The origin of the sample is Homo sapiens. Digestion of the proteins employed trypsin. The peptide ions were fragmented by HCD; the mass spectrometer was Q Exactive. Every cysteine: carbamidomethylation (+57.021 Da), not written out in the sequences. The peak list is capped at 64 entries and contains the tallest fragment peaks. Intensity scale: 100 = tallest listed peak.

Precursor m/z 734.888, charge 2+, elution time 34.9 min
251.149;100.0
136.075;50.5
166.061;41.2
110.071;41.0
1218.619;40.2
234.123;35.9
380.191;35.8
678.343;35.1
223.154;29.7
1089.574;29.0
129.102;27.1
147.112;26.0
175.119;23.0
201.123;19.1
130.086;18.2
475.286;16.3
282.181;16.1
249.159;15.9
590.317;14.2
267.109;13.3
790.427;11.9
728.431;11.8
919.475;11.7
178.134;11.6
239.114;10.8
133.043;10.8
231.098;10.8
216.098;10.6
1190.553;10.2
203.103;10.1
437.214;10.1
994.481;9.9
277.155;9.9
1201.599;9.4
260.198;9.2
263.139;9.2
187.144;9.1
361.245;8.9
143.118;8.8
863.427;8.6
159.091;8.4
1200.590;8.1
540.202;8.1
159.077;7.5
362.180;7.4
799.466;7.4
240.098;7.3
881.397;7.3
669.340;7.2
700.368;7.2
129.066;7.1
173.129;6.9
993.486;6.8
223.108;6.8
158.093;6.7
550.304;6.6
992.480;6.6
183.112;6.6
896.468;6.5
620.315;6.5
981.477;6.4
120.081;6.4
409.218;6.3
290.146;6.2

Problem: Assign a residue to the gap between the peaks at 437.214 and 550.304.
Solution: Subtraction gives 113.090, which matches the residue mass of leucine or isoleucine (L/I) (113.084).

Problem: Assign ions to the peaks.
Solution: 147.112 [y1], 260.198 [y2], 361.245 [y3], 475.286 [y4], 590.317 [y5], 790.427 [y7], 919.475 [y8], 1089.574 [y10], 1218.619 [y11], 678.343 [y12^2], 251.149 [b2], 380.191 [b3], 437.214 [b4], 550.304 [b5], 994.481 [b9], 129.102 [y1-H2O], 130.086 [y1-NH3], 1201.599 [y11-NH3], 669.340 [y12-H2O^2], 362.180 [b3-H2O], 223.154 [a2], 409.218 [a4], 173.129 [TV-CO internal], 183.112 [TV-H2O internal], 201.123 [TV internal], 203.103 [ET-CO internal], 216.098 [NT internal], 231.098 [ET internal], 239.114 [HE-CO internal], 267.109 [HE internal], 110.071 [imm. H]

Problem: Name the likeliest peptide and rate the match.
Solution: LHEGLETVDNTLK
Certainty: near certain, 99%